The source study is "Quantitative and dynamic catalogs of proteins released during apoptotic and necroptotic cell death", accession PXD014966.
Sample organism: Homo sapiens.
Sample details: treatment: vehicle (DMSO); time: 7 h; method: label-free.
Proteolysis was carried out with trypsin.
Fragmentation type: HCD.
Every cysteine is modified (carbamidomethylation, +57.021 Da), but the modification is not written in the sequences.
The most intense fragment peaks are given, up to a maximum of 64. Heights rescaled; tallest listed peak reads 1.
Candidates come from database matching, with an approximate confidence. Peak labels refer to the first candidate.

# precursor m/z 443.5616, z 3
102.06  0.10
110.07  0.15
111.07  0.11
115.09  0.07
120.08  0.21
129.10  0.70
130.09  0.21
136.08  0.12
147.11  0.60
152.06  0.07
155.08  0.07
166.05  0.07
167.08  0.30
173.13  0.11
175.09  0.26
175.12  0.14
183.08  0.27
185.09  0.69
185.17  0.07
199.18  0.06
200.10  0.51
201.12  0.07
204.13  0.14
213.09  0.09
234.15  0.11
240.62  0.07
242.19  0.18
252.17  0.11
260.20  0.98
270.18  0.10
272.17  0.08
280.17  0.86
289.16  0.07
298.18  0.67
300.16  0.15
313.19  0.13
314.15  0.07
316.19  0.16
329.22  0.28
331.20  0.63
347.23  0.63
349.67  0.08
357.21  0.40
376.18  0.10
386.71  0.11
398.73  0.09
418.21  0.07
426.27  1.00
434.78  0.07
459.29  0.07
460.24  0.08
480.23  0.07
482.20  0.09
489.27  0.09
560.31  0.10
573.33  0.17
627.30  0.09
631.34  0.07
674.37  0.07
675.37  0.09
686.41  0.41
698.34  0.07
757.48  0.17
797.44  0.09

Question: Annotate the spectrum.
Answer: 102.06 (imm. E) | 110.07 (imm. H) | 120.08 (imm. F) | 129.10 (y1-H2O) | 130.09 (y1-NH3) | 147.11 (y1) | 204.13 (y2) | 240.62 (b4++) | 314.15 (b5++) | 349.67 (b6++) | 376.18 (y4) | 480.23 (b4) | 489.27 (y5) | 560.31 (y6) | 627.30 (b5) | 631.34 (y7) | 698.34 (b6)

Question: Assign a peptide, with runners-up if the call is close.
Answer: RHEGFAAALGDGK
Match probability: 99%

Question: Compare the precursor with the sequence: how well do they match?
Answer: Since the calculated m/z is 443.5617, the error works out to -0.2 ppm.